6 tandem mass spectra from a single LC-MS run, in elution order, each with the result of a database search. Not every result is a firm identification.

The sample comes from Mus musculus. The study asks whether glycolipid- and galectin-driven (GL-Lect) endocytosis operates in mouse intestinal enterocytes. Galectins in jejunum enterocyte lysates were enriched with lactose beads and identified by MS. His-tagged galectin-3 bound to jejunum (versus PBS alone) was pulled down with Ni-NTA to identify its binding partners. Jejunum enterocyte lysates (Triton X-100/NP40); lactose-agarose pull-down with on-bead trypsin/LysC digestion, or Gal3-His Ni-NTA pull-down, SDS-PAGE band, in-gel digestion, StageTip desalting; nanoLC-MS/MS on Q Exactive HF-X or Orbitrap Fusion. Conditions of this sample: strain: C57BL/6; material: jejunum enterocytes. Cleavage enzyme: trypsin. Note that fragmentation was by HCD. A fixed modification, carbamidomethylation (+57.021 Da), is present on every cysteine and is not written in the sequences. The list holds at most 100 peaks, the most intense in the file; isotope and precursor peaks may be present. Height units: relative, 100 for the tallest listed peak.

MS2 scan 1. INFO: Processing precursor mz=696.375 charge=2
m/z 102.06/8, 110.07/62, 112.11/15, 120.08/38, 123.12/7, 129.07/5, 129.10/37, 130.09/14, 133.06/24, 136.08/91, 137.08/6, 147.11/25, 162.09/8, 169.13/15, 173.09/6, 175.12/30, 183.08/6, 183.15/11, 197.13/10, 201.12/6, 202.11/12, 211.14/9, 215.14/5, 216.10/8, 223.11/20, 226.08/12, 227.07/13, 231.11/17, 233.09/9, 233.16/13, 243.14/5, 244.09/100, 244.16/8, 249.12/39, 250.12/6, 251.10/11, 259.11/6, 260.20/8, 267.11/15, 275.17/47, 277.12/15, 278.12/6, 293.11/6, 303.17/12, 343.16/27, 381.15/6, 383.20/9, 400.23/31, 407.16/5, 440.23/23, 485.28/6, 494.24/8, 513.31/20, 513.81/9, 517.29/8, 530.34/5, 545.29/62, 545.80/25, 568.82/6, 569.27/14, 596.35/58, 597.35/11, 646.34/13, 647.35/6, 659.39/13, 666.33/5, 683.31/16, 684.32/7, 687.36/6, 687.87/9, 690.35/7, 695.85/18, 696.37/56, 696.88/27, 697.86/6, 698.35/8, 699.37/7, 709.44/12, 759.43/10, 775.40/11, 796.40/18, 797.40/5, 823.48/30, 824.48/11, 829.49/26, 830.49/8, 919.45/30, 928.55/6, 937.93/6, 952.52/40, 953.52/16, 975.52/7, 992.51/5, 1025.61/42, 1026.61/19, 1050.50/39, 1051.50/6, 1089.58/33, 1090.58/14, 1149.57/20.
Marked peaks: imm. E at 102.06, imm. H at 110.07, imm. Y at 136.08, imm. Y 13C at 137.08, a1+ at 162.09, y1+ at 175.12, a2+ at 275.17, b2+ at 303.17, int(HEN) at 381.15, y3-NH3+ at 383.20, y3+ at 400.23, b3+ at 440.23, int(LHEN) at 494.24, b9++ at 545.29, b9++ 13C at 545.80, b4+ at 569.27, y5+ at 596.35, y5+ 13C at 597.35, b5+ at 683.31, b5+ 13C at 684.32, precursor-NH3++ at 687.87, y6+ at 709.44, b6+ at 796.40, b6+ 13C at 797.40, y7+ at 823.48, y7+ 13C at 824.48, y8+ at 952.52, y8+ 13C at 953.52, b8+ at 992.51, b9+ at 1089.58, b9+ 13C at 1090.58
Matches:
* [+26.0157]-YLHENLPVPQR: likely, 75%

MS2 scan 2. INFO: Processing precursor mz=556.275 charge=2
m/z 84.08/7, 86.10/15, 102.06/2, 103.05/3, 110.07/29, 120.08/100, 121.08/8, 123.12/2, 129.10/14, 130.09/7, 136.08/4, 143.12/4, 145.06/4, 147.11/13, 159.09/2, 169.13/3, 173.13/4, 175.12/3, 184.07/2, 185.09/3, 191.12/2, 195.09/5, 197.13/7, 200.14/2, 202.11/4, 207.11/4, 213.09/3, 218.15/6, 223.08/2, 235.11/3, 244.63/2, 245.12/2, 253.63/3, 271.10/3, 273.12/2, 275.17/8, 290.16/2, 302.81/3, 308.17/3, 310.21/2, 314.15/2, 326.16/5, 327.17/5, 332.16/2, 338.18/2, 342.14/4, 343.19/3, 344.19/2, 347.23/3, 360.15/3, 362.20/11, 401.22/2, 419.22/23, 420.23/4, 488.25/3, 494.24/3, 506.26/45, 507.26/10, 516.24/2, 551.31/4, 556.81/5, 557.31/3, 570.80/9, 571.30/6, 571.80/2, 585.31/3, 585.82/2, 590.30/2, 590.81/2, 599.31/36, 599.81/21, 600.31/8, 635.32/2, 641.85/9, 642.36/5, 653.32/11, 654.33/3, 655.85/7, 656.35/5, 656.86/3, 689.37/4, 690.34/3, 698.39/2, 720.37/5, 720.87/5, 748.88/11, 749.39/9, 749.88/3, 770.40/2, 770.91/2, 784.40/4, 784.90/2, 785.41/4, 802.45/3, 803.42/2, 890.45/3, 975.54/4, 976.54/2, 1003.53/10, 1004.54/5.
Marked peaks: imm. K-NH3 at 84.08, imm. L/I at 86.10, imm. E at 102.06, imm. F at 120.08, imm. F 13C at 121.08, y1-H2O+ at 129.10, y1-NH3+ at 130.09, y1+ at 147.11, a2+ at 185.09, b2+ at 213.09, y3+ at 347.23, y5+ at 551.31, y6+ at 698.39, y7+ at 785.41
Matches:
* [+26.0157]-EGNSFGFSLK: likely, 70%

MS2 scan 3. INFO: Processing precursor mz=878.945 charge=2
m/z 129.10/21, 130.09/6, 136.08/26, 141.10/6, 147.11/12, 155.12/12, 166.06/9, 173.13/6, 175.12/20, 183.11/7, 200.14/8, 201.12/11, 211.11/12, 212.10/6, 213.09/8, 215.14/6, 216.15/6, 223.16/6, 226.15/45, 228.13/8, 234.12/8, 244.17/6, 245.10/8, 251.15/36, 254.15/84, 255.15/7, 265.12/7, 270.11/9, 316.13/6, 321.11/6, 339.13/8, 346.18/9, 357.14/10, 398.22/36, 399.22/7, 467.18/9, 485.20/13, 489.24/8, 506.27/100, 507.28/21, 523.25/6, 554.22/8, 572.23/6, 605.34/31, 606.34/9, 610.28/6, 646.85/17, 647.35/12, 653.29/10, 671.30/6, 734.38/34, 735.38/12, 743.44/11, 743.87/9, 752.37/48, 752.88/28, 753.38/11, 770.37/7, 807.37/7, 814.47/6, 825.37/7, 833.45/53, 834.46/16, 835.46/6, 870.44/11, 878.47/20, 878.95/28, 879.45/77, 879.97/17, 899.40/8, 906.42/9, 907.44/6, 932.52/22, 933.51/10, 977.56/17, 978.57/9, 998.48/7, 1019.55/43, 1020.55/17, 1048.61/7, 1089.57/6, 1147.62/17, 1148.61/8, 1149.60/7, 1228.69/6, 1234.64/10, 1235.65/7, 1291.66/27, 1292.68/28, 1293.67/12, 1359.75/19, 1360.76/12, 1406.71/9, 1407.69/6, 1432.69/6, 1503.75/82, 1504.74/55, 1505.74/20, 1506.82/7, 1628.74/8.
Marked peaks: imm. Y at 136.08, y1+ at 175.12, int(NP) at 212.10, int(PD) at 213.09, a2+ at 226.15, b2+ at 254.15, b2+ 13C at 255.15, int(PDG) at 270.11, int(PDGSQ) at 485.20, y4-NH3+ at 489.24, y4+ at 506.27, y4+ 13C at 507.28, b5+ at 523.25, int(PDGSQS) at 572.23, y5+ at 605.34, y5+ 13C at 606.34, b6+ at 610.28, y6+ at 734.38, y14-NH3++ at 743.87, y14++ at 752.37, y14++ 13C at 752.88, y14++ 13C2 at 753.38, b8-H2O+ at 807.37, b8+ at 825.37, y7+ at 833.45, y7+ 13C at 834.46, y7+ 13C2 at 835.46, precursor-NH3++ at 870.44, precursor++ at 878.95, b9-H2O+ at 906.42, y8+ at 932.52, y9+ at 1019.55, y9+ 13C at 1020.55, y10+ at 1147.62, y10+ 13C at 1148.61, y11+ at 1234.64, y11+ 13C at 1235.65, y12+ at 1291.66, y12+ 13C at 1292.68, y12+ 13C2 at 1293.67, y14+ at 1503.75, y14+ 13C at 1504.74, y14+ 13C2 at 1505.74
Matches:
* [+26.0157]-INPDGSQSVVEVPYAR: possible, 60%

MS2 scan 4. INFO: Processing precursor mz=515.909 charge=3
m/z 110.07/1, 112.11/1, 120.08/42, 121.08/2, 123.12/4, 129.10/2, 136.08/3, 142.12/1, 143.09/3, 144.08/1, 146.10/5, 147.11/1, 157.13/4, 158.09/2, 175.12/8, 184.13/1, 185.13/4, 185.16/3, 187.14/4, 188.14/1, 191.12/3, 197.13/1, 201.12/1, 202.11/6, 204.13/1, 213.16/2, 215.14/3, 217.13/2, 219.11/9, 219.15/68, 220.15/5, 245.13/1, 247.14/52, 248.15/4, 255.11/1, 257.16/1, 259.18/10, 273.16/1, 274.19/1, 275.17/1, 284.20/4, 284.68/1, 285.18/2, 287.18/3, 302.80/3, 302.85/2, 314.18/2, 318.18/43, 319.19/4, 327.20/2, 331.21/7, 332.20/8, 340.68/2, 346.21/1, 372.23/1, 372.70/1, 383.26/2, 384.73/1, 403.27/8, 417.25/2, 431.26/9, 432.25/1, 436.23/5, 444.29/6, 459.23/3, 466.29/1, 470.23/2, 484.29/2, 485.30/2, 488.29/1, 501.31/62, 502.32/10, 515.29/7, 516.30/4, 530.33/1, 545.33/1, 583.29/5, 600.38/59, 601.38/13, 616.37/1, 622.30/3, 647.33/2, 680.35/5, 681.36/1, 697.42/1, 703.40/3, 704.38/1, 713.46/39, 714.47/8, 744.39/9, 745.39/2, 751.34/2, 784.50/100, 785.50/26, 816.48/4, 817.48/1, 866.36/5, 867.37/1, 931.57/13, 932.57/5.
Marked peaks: no assignments
Matches: unknown

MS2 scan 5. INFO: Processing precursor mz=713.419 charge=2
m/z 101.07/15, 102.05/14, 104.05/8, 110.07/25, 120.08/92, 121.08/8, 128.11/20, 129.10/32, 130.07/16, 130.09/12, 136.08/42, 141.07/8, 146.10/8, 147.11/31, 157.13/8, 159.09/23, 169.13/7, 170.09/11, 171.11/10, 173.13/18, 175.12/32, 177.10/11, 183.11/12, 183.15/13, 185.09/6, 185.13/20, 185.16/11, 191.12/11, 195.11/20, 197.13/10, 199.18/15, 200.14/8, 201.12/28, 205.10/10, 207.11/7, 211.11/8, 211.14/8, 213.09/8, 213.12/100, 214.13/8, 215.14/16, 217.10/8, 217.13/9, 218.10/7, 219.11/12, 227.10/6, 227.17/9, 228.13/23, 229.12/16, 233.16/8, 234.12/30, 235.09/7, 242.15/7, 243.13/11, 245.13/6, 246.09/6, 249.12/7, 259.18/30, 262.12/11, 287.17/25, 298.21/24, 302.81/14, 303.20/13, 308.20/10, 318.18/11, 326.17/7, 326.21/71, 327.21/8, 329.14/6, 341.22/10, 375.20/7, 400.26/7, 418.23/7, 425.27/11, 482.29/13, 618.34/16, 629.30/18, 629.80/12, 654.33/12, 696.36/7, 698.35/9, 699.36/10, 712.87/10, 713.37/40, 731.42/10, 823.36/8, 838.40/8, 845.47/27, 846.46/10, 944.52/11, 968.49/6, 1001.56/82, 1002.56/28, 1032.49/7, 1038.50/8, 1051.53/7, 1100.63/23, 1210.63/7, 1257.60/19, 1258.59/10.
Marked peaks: a1+ at 128.11, y1-H2O+ at 129.10, y1-NH3+ at 130.09, y1+ at 147.11, a2+ at 185.13, b2-H2O+ at 195.11, b2+ at 213.12, b2+ 13C at 214.13, a3+ at 298.21, y3+ at 303.20, b3-H2O+ at 308.20, b3+ at 326.21, b3+ 13C at 327.21, y4+ at 418.23, b4+ at 425.27, b5+ at 482.29, y6+ at 618.34, y8+ at 845.47, y10+ at 1001.56, y11+ at 1100.63
Matches:
* [+42.0106]-LGLVGVNLSLDGVK: likely, 80%

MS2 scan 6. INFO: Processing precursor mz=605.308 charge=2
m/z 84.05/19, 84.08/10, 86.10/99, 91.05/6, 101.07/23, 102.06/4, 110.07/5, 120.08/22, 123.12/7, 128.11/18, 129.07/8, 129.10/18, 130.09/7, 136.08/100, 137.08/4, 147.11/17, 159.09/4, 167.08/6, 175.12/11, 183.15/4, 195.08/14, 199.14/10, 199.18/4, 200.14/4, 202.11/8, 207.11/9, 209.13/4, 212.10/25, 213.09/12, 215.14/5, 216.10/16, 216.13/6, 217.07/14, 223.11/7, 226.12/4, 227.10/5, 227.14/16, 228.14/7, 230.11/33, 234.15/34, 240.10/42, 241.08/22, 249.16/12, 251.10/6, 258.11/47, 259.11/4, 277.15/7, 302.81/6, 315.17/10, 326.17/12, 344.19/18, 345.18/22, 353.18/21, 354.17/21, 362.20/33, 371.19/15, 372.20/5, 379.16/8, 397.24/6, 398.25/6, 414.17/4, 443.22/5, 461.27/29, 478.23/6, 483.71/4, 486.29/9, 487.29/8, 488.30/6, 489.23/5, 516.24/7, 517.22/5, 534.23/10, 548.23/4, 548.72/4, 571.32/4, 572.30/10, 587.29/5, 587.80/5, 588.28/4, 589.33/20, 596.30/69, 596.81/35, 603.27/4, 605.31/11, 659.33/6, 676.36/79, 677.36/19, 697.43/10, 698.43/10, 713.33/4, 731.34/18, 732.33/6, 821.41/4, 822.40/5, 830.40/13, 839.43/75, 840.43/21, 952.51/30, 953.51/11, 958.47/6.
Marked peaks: imm. E-H2O at 84.05, imm. K-NH3 at 84.08, imm. L/I at 86.10, a1+ at 101.07, imm. E at 102.06, y1-H2O+ at 129.10, y1-NH3+ at 130.09, imm. Y at 136.08, imm. Y 13C at 137.08, y1+ at 147.11, int(SQ) at 216.10, y2-H2O+ at 216.13, int(YS-CO) at 223.11, int(QV) at 228.14, a2+ at 230.11, y2+ at 234.15, b2-H2O+ at 240.10, b2-NH3+ at 241.08, int(IY-CO) at 249.16, int(YS) at 251.10, b2+ at 258.11, b2+ 13C at 259.11, int(IY) at 277.15, int(SQV) at 315.17, y3-H2O+ at 344.19, y3-NH3+ at 345.18, b3-H2O+ at 353.18, b3-NH3+ at 354.17, y3+ at 362.20, b3+ at 371.19, b3+ 13C at 372.20, int(YSQ) at 379.16, y4+ at 461.27, int(YSQV) at 478.23, b4-H2O+ at 516.24, b4-NH3+ at 517.22, y5-H2O+ at 571.32, y5-NH3+ at 572.30, y5+ at 589.33, precursor-H2O++ at 596.30, precursor-H2O++ 13C at 596.81, b5-H2O+ at 603.27, precursor++ at 605.31, y6-NH3+ at 659.33, y6+ at 676.36, y6+ 13C at 677.36, b6-H2O+ at 731.34, y7-H2O+ at 821.41, y7-NH3+ at 822.40, b7-H2O+ at 830.40, y7+ at 839.43, y7+ 13C at 840.43, y8+ at 952.51, y8+ 13C at 953.51, b8-H2O+ at 958.47
Matches:
* QEIYSQVQSK: confident, 99%